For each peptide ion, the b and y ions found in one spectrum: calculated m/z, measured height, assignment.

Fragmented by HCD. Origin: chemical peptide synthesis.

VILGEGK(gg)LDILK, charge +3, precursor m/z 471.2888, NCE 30
147.113 : 4399 [y(1)]
213.160 : 6299 [b(2)]
260.197 : 2700 [y(2)]
373.281 : 2000 [y(3)]
422.269 : 800 [y(6)++]
450.779 : 2000 [y(7)++]
488.308 : 2400 [y(4)]
515.301 : 2400 [y(8)++]
543.811 : 6201 [y(9)++]
600.353 : 10000 [y(10)++]
601.392 : 4500 [y(5)]
656.895 : 1200 [y(11)++]
843.530 : 1200 [y(6)]
900.551 : 5298 [y(7)]
1029.594 : 2000 [y(8)]
1086.615 : 5498 [y(9)]

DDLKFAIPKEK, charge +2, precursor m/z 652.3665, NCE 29
147.113 : 2700 [y(1)]
231.061 : 800 [b(2)]
276.155 : 2700 [y(2)]
344.145 : 900 [b(3)]
472.240 : 800 [b(4)]
480.797 : 2500 [y(8)++]
501.303 : 10000 [y(4)]
537.340 : 5298 [y(9)++]
579.314 : 1000 [b(10)++]
594.853 : 2800 [y(10)++]
614.387 : 1300 [y(5)]
619.309 : 1801 [b(5)]
685.424 : 4099 [y(6)]
690.346 : 2200 [b(6)]
803.430 : 3401 [b(7)]
832.493 : 8301 [y(7)]
900.483 : 400 [b(8)]
1028.578 : 400 [b(9)]
1157.620 : 400 [b(10)]

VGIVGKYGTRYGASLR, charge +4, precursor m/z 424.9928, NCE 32
157.097 : 500 [b(2)]
175.119 : 1500 [y(1)]
270.181 : 400 [b(3)]
288.203 : 200 [y(2)]
424.567 : 700 [y(11)+++]
443.574 : 1100 [y(12)+++]
462.257 : 300 [y(8)++]
476.597 : 3000 [y(13)+++]
490.767 : 2200 [y(9)++]
503.294 : 300 [y(5)]
514.291 : 500 [y(14)+++]
533.298 : 3701 [y(15)+++]
572.299 : 5498 [y(10)++]
636.346 : 1500 [y(11)++]
664.857 : 10000 [y(12)++]
666.357 : 500 [y(6)]
705.380 : 200 [b(14)++]
714.391 : 5498 [y(13)++]

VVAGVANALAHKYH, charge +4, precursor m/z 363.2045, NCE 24
156.077 : 4299 [y(1)]
199.144 : 2600 [b(2)]
270.181 : 800 [b(3)]
292.651 : 1899 [y(4)++]
319.140 : 1100 [y(2)]
327.203 : 10000 [b(4)]
328.169 : 3501 [y(5)++]
342.182 : 1000 [y(9)+++]
384.711 : 4600 [y(6)++]
420.230 : 7100 [y(7)++]
426.271 : 3301 [b(5)]
447.235 : 1600 [y(3)]
477.251 : 9702 [y(8)++]
512.770 : 5698 [y(9)++]
562.304 : 700 [y(10)++]
584.294 : 2400 [y(4)]
590.815 : 2900 [y(11)++]
626.333 : 900 [y(12)++]
655.331 : 3799 [y(5)]
768.415 : 1000 [y(6)]
839.452 : 500 [y(7)]

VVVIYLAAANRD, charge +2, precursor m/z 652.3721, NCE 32
134.045 : 900 [y(1)]
199.144 : 9600 [b(2)]
298.213 : 6499 [b(3)]
404.189 : 900 [y(3)]
411.297 : 1200 [b(4)]
475.226 : 2600 [y(4)]
546.263 : 3401 [y(5)]
574.360 : 500 [b(5)]
617.300 : 7700 [y(6)]
730.384 : 6001 [y(7)]
893.448 : 10000 [y(8)]
1006.532 : 4800 [y(9)]
1105.600 : 4700 [y(10)]

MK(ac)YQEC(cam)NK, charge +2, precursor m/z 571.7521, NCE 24
147.113 : 300 [y(1)]
261.156 : 400 [y(2)]
302.153 : 6299 [b(2)]
421.186 : 1000 [y(3)]
465.217 : 1200 [b(3)]
506.232 : 2000 [y(7)++]
550.229 : 1300 [y(4)]
593.275 : 500 [b(4)]
678.288 : 1801 [y(5)]
722.318 : 500 [b(5)]
841.351 : 10000 [y(6)]
882.348 : 200 [b(6)]
996.391 : 100 [b(7)]
1011.456 : 1000 [y(7)]

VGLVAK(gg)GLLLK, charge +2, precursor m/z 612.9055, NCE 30
147.113 : 1600 [y(1)]
157.097 : 600 [b(2)]
260.197 : 1500 [y(2)]
270.181 : 5098 [b(3)]
369.250 : 800 [b(4)]
373.281 : 1100 [y(3)]
393.266 : 100 [y(6)++]
428.784 : 700 [y(7)++]
440.287 : 400 [b(5)]
478.319 : 2600 [y(8)++]
486.365 : 300 [y(4)]
534.861 : 2000 [y(9)++]
543.386 : 3201 [y(5)]
563.371 : 1899 [y(10)++]
682.425 : 1000 [b(6)]
739.446 : 100 [b(7)]
785.524 : 3301 [y(6)]
852.530 : 500 [b(8)]
856.561 : 10000 [y(7)]
955.630 : 5200 [y(8)]
965.614 : 800 [b(9)]
1068.714 : 600 [y(9)]
1078.698 : 600 [b(10)]
1125.735 : 1100 [y(10)]

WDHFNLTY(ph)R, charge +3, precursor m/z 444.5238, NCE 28
175.119 : 1200 [y(1)]
260.102 : 200 [y(3)++]
316.644 : 600 [y(4)++]
418.149 : 6401 [y(2)]
439.172 : 1000 [b(3)]
515.729 : 900 [y(7)++]
519.196 : 10000 [y(3)]
573.242 : 1899 [y(8)++]
586.241 : 800 [b(4)]
632.280 : 3000 [y(4)]
700.284 : 1300 [b(5)]
746.323 : 2300 [y(5)]
813.368 : 200 [b(6)]
893.392 : 2100 [y(6)]

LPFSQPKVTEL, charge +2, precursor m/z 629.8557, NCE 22
211.144 : 952 [b(2)]
358.213 : 952 [b(3)]
362.192 : 476 [y(3)]
524.787 : 476 [y(9)++]
564.308 : 3333 [b(10)++]
573.303 : 10000 [b(5)]
686.408 : 3333 [y(6)]
897.519 : 952 [b(8)]
901.499 : 1428 [y(8)]
998.567 : 952 [b(9)]
1048.567 : 1904 [y(9)]
1127.609 : 476 [b(10)]

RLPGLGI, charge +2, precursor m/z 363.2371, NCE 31
132.102 : 4600 [y(1)]
189.123 : 4600 [y(2)]
270.192 : 1700 [b(2)]
424.267 : 10000 [b(4)]
456.282 : 200 [y(5)]
537.351 : 3701 [b(5)]
594.372 : 6001 [b(6)]

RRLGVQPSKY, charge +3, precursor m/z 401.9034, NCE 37
157.108 : 200 [b(2)++]
182.081 : 3899 [y(1)]
199.108 : 500 [y(3)++]
242.161 : 500 [b(4)++]
291.695 : 2500 [b(5)++]
310.176 : 800 [y(2)]
355.725 : 10000 [b(6)++]
397.208 : 300 [y(3)]
404.251 : 1899 [b(7)++]
447.767 : 1801 [b(8)++]
483.315 : 300 [b(4)]
511.815 : 1500 [b(9)++]
582.383 : 1300 [b(5)]
710.442 : 700 [b(6)]
807.495 : 400 [b(7)]

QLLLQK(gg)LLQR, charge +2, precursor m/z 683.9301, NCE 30
175.119 : 2900 [y(1)]
242.150 : 5400 [b(2)]
303.178 : 3601 [y(2)]
355.234 : 4800 [b(3)]
416.262 : 4399 [y(3)]
450.275 : 1100 [y(6)++]
468.318 : 1000 [b(4)]
506.817 : 2800 [y(7)++]
529.346 : 4299 [y(4)]
563.359 : 2200 [y(8)++]
596.377 : 500 [b(5)]
619.901 : 500 [y(9)++]
771.484 : 7300 [y(5)]
838.515 : 500 [b(6)]
899.542 : 10000 [y(6)]
951.599 : 400 [b(7)]
1012.626 : 8398 [y(7)]
1064.683 : 500 [b(8)]
1125.710 : 7500 [y(8)]
1238.794 : 400 [y(9)]

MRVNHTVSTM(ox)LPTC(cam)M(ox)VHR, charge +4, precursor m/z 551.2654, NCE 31
156.593 : 317 [y(2)++]
175.119 : 3333 [y(1)]
288.149 : 317 [b(2)]
312.178 : 3174 [y(2)]
319.663 : 3650 [b(5)++]
359.660 : 1587 [y(5)++]
370.187 : 6665 [b(6)++]
391.855 : 317 [b(10)+++]
410.184 : 317 [y(6)++]
411.246 : 2063 [y(3)]
419.721 : 1904 [b(7)++]
458.710 : 7144 [y(7)++]
463.237 : 1428 [b(8)++]
495.583 : 476 [b(13)+++]
501.260 : 2063 [b(4)]
513.761 : 3015 [b(9)++]
515.252 : 1270 [y(8)++]
558.282 : 2222 [y(4)]
587.279 : 9204 [b(10)++]
638.319 : 3015 [b(5)]
643.821 : 4761 [b(11)++]
682.810 : 2063 [y(11)++]
718.312 : 3967 [y(5)]
732.344 : 476 [y(12)++]
739.367 : 476 [b(6)]
742.871 : 476 [b(13)++]
819.360 : 3491 [y(6)]
838.435 : 1270 [b(7)]
916.413 : 10000 [y(7)]
1029.497 : 476 [y(8)]